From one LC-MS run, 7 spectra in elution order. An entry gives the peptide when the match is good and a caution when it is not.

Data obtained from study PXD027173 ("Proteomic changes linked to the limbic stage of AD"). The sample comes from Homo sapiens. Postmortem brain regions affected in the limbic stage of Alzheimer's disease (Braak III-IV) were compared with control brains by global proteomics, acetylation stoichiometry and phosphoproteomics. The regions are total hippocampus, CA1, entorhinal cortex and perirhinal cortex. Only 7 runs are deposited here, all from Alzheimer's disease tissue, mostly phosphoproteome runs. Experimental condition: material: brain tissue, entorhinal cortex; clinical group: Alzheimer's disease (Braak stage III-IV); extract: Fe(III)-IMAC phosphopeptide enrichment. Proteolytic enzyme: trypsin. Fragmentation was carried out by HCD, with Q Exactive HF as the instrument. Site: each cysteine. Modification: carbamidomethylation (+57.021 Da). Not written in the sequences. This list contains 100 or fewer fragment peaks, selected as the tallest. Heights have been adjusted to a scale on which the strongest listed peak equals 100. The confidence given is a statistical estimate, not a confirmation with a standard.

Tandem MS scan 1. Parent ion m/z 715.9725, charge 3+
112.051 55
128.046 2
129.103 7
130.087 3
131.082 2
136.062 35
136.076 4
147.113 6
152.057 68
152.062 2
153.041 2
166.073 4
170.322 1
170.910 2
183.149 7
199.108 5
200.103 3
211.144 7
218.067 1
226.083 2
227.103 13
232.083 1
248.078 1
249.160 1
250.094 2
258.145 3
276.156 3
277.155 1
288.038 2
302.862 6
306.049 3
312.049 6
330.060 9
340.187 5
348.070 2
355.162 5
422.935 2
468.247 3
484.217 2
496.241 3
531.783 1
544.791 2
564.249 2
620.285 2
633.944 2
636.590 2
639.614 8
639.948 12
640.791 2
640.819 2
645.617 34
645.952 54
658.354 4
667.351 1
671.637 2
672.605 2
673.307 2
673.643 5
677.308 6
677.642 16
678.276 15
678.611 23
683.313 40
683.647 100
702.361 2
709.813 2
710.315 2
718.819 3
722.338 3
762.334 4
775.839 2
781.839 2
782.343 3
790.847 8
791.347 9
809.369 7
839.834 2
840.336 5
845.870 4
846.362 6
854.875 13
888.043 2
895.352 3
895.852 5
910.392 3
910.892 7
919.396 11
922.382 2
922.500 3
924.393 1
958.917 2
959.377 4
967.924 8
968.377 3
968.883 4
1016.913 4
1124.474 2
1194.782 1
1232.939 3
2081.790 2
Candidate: LPEQGSS[+79.9663]SRAEDSPEGYEK
Reliability: tentative
Next best: LPEQGSSS[+79.9663]RAEDSPEGYEK (tentative); LPEQGS[+79.9663]SSRAEDSPEGYEK (doubtful)
Too few site-determining ions to place the modification firmly.
Ion assignments (first sequence): y1-H2O = 129.10, y1-NH3 = 130.09, imm Y = 136.08, y1 = 147.11, a2 = 183.15, b2 = 211.14, y2-H2O = 258.15, y2 = 276.16, b3 = 340.19, int(PEQ) = 355.16, b4 = 468.25, y4 = 496.24, b12-H3PO4++ = 620.29, y11++ = 640.79, y18+++ = 678.28, y18+++ iso1 = 678.61, parent-H3PO4+++ = 683.31, y13-H3PO4++ = 718.82, y6 = 722.34, y14-H3PO4++ = 762.33, y15-H3PO4++ = 790.85, y15-H3PO4++ iso1 = 791.35, y7 = 809.37, y15++ = 839.83, y16-H3PO4++ = 854.88, y16-NH3++ = 895.35, y16-NH3++ iso1 = 895.85, y17-H3PO4++ = 919.40, y8 = 924.39, y17-H2O++ = 959.38, y18-H3PO4++ = 967.92, y17++ = 968.38, y17++ iso1 = 968.88, y18++ = 1016.91, y10 = 1124.47

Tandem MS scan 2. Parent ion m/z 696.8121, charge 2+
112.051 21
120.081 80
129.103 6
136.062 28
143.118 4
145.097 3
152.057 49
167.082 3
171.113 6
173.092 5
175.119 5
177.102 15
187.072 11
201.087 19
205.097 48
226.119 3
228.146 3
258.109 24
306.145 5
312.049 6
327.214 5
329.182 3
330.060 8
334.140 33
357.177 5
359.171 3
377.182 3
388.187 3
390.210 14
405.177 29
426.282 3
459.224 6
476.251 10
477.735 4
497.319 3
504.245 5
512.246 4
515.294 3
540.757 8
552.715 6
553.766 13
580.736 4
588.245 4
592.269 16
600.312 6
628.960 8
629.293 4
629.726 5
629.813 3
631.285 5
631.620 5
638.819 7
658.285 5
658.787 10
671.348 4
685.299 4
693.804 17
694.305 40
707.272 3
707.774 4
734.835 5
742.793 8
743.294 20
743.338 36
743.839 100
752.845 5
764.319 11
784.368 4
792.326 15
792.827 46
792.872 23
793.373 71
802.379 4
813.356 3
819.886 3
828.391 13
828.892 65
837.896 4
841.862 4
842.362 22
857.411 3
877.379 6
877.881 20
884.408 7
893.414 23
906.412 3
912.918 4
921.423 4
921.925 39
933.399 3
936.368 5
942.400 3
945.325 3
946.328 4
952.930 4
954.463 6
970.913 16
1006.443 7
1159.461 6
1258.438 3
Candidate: GLTS[+79.9663]PGEAPEAGAR
Reliability: fairly confident
Explained intensity: 4%
Stretches of unproven order: G1-L2, T3-S4, G6-E7, P9-A13
Ion assignments: a2 = 143.12, b2 = 171.11, y1 = 175.12, y2-H2O = 228.15, y10++ = 477.74, y11-H3PO4++ = 512.25, y6 = 600.31, y7 = 671.35, y9 = 857.41, b10-H3PO4 = 921.42, y10 = 954.46

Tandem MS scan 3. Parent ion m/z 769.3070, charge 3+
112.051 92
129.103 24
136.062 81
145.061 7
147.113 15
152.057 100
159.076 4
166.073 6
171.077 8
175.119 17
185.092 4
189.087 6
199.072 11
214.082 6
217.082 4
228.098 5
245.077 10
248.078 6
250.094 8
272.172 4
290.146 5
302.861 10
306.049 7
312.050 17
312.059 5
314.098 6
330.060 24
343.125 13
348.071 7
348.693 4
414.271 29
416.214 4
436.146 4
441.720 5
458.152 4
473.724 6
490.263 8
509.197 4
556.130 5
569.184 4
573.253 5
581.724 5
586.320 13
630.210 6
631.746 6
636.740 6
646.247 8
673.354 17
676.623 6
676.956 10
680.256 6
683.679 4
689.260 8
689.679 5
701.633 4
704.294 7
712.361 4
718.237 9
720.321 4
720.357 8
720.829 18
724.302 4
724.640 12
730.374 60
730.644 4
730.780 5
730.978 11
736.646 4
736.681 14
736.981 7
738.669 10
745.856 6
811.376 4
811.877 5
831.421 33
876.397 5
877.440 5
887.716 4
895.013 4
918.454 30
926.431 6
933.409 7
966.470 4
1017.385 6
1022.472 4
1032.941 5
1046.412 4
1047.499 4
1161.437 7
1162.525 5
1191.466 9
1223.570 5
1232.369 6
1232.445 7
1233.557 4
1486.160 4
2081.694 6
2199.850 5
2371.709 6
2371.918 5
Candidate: SGS[+79.9663]EDEMKEADESTGSGDGPIK
Reliability: fairly confident
Next best: S[+79.9663]GSEDEMKEADESTGSGDGPIK (doubtful)
Too few site-determining ions to place the modification firmly.
Explained intensity: 33%
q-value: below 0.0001
Stretches of unproven order: S1-G2, K8-E9, G17-D18, G19-I21
Ion assignments (first sequence): y1-H2O = 129.10, b2 = 145.06, y1 = 147.11, b3-H3PO4 = 214.08, b3 = 312.06, b4-H3PO4 = 343.13, y4 = 414.27, y9++ = 416.21, b5-H3PO4 = 458.15, b5 = 556.13, y12-NH3++ = 573.25, y6 = 586.32, b11++ = 630.21, y7 = 673.35, b13-H3PO4++ = 689.26, y8-H2O = 712.36, b7-H3PO4 = 718.24, y8 = 730.37, parent-H3PO4+++ = 736.65, parent-H3PO4+++ iso1 = 736.98, y15++ = 745.86, y16++ = 811.38, y16++ iso1 = 811.88, y9 = 831.42, y10 = 918.45, y18++ = 933.41, b10-H3PO4 = 1046.41, y11 = 1047.50, b11-H3PO4 = 1161.44, y12 = 1162.53, y13 = 1233.56

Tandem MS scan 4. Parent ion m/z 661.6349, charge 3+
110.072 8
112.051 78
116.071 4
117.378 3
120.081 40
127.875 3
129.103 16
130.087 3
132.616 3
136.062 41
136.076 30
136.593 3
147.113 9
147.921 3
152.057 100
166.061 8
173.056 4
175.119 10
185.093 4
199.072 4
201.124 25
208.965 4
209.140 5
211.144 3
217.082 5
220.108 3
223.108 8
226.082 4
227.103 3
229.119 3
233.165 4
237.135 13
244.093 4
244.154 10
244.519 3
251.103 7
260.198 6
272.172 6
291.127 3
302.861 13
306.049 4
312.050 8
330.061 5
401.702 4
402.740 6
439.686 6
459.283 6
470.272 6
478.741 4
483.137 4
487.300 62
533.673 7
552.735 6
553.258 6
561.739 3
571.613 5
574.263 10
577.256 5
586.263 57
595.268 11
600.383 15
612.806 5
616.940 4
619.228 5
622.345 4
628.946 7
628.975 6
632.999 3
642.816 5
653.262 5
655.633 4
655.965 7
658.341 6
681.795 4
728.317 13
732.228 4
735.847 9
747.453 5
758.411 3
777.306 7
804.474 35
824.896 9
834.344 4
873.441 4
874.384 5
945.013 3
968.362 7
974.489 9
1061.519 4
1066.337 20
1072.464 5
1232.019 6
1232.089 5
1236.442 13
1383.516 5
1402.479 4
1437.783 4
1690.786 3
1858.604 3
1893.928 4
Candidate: VHS[+79.9663]DSETDDIGFIPSKR
Reliability: leaning
Next best: VHSDS[+79.9663]ETDDIGFIPSKR (doubtful); VHSDSET[+79.9663]DDIGFIPSKR (doubtful)
Too few site-determining ions to place the modification firmly.
Ion assignments (first sequence): imm H = 110.07, imm F = 120.08, y1 = 175.12, a2 = 209.14, b2 = 237.14, y4++ = 244.15, y7++ = 402.74, y8++ = 459.28, y4-NH3 = 470.27, y4 = 487.30, b9++ = 533.67, y5 = 600.38, parent-H3PO4+++ = 628.98, parent-H2O+++ = 655.63, parent-NH3+++ = 655.97, y6 = 747.45, y7 = 804.47, y15-H3PO4++ = 824.90, b9-H3PO4 = 968.36, b9 = 1066.34, b11 = 1236.44, b12 = 1383.52

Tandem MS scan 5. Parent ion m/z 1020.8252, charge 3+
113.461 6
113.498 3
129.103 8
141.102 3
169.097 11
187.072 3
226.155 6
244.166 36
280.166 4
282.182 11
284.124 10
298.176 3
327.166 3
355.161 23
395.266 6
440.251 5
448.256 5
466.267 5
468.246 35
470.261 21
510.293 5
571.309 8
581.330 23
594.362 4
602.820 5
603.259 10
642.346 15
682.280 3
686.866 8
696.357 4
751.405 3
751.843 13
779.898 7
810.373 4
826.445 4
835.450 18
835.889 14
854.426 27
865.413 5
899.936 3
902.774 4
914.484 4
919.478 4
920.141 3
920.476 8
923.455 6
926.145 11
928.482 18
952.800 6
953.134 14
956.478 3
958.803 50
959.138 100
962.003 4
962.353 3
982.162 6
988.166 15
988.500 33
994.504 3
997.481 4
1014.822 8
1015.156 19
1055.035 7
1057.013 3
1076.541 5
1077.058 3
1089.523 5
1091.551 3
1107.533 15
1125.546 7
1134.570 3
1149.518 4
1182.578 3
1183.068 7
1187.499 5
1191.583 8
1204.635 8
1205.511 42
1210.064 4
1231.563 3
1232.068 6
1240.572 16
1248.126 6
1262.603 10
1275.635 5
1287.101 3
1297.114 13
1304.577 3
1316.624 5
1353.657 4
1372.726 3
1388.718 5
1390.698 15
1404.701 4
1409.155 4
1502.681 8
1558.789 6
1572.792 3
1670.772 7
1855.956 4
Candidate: unknown

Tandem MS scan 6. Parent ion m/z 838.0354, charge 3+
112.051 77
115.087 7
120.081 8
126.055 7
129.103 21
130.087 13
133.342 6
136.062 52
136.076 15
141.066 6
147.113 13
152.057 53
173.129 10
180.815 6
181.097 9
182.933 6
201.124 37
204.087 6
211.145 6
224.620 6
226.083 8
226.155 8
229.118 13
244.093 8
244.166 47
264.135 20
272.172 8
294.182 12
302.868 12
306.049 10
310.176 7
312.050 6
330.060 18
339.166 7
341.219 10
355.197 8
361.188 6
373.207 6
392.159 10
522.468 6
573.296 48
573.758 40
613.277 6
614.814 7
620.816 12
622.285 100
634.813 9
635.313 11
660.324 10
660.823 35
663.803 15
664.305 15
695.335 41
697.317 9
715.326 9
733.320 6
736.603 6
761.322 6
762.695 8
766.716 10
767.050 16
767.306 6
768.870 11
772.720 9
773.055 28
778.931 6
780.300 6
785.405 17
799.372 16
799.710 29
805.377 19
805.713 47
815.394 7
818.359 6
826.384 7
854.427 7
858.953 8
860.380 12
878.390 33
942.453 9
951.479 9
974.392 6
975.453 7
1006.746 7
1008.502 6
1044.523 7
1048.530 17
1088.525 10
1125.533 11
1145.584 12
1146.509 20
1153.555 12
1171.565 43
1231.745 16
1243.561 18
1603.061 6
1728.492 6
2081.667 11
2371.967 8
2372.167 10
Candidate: EVQDKDYPLT[+79.9663]PPPS[+79.9663]PTVDEPK
Reliability: confident
Explained intensity: 49%
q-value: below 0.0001
Stretches of unproven order: E1-V2, Q3-D6, P8-L9, P12-S14, P15-D18
Ion assignments: y1-H2O = 129.10, y1-NH3 = 130.09, imm Y = 136.08, y1 = 147.11, a2 = 201.12, int(PL) = 211.15, y2-H2O = 226.16, b2 = 229.12, int(QD) = 244.09, y2 = 244.17, b3-H2O = 339.17, y3-H2O = 355.20, y3 = 373.21, int(PLT[+79.9663]) = 392.16, y11-H3PO4++ = 573.30, y10++ = 573.76, y11-H2O++ = 613.28, y11++ = 622.29, b11-H3PO4++ = 634.81, b11-H3PO4++ iso1 = 635.31, y12-H3PO4++ = 663.80, y12-H3PO4++ iso1 = 664.31, b6-H2O = 697.32, b6 = 715.33, y14-H3PO4++ = 768.87, y7 = 785.41, parent-H3PO4+++ = 805.38, parent-H3PO4+++ iso1 = 805.71, y8-H3PO4 = 854.43, b7-H2O = 860.38, b7 = 878.39, y9-H3PO4 = 951.48, y10-H3PO4 = 1048.53, b9 = 1088.53, y11-H3PO4 = 1145.58, y10 = 1146.51, b10-H3PO4 = 1171.57, y11 = 1243.56

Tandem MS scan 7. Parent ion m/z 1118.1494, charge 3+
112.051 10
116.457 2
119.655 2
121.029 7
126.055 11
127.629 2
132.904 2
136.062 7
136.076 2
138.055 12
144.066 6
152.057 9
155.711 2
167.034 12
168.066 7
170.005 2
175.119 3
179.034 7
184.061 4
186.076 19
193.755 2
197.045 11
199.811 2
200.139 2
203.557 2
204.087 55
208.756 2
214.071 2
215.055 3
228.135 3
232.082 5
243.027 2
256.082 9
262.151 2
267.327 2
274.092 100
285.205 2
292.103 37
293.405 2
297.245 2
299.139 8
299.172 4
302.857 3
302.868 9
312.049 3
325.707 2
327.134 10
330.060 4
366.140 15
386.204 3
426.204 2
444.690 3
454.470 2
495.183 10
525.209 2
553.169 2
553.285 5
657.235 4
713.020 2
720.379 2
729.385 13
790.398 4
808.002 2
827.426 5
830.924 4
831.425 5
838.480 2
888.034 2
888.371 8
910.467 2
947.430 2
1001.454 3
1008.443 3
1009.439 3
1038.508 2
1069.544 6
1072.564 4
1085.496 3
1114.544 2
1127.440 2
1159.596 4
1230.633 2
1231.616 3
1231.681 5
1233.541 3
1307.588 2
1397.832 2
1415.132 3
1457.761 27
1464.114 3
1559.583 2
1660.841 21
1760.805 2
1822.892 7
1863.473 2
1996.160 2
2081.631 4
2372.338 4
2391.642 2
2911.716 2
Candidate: YYVNTTTNETTWERPS[+79.9663]SSPGIPAS[+79.9663]PGSHR
Reliability: doubtful
Next best: YYVNTT[+79.9663]TNETTWERPSSSPGIPAS[+79.9663]PGSHR (doubtful); YYVNTTT[+79.9663]NETTWERPSSSPGIPAS[+79.9663]PGSHR (doubtful); YYVNTTTNETTWERPSSS[+79.9663]PGIPAS[+79.9663]PGSHR (doubtful)
Too few site-determining ions to place the modification firmly.
Ion assignments (first sequence): imm Y = 136.08, y1 = 175.12, a2 = 299.14, b2 = 327.13, b3 = 426.20, y8++ = 444.69, y5 = 553.29, y8-H3PO4 = 790.40, y8 = 888.37, y9 = 1001.45, y27+++ = 1009.44, parent-H3PO4+++ = 1085.50, y13-H3PO4 = 1231.62, y24-H3PO4++ = 1307.59, y26-H3PO4++ = 1415.13, y26++ = 1464.11